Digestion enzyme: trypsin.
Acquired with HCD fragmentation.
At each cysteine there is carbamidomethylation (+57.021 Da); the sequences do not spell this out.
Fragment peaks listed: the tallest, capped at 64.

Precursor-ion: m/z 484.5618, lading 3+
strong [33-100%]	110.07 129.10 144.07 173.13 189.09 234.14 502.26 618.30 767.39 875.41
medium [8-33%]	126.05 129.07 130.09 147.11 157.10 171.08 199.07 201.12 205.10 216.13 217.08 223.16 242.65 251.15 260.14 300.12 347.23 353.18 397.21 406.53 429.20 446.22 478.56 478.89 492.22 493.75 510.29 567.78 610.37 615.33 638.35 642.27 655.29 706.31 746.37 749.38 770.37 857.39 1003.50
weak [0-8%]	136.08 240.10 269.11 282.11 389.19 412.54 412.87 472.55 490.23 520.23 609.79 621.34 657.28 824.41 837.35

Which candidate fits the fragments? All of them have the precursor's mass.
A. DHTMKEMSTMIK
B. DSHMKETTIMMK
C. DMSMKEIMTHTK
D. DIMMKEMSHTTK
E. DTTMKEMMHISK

Chosen: E (DTTMKEMMHISK). A count of matched b and y ions gives 1 for A, 2 for B, 1 for C, 1 for D and 14 for E.

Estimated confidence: almost certain
Fragment matches:
* 110.07 = imm(H)
* 129.10 = y1-H2O
* 130.09 = y1-NH3
* 147.11 = y1
* 189.09 = a2
* 199.07 = b2-H2O
* 216.13 = y2-H2O
* 217.08 = b2
* 223.16 = int HI-CO
* 234.14 = y2
* 242.65 = y4++
* 251.15 = int HI
* 260.14 = int MK
* 269.11 = int MH
* 300.12 = b3-H2O
* 347.23 = y3
* 389.19 = int MKE
* 412.54 = y10+++
* 412.87 = y10+++ M+1
* 429.20 = y7-H2O++
* 446.22 = y11+++
* 478.56 = prec-H2O+++
* 478.89 = prec-H2O+++ M+1
* 490.23 = int TMKE
* 493.75 = y8-NH3++
* 502.26 = y8++
* 520.23 = int MKEM
* 567.78 = y9++
* 609.79 = y10-NH3++
* 615.33 = y5
* 618.30 = y10++
* 706.31 = b6
* 746.37 = y6
* 837.35 = b7
* 857.39 = y7-H2O
* 875.41 = y7
* 1003.50 = y8
Probable second peptide in the scan: SLEQLYSK (2+, m/z 484.26): b2 201.12, y3 397.21, y4 510.29, y5 638.35, y6 767.39